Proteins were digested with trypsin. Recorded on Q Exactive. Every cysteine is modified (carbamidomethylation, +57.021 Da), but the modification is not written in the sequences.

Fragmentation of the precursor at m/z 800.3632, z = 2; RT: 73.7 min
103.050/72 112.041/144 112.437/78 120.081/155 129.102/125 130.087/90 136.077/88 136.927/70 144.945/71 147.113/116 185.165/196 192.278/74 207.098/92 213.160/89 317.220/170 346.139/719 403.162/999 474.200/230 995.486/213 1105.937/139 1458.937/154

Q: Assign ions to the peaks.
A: y1 +K = 147.11, y3 +AV = 317.22, y8 = 995.49, b1 +(pyro)-Q = 112.04, b3 +YA = 346.14, b4 +G = 403.16, b5 +A = 474.20, y1-H2O = 129.10, y1-NH3 = 130.09, imm. F = 120.08, imm. Y = 136.08

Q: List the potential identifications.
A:
#1 (pyro)-QYAGAMWDTFEAVK, 0.99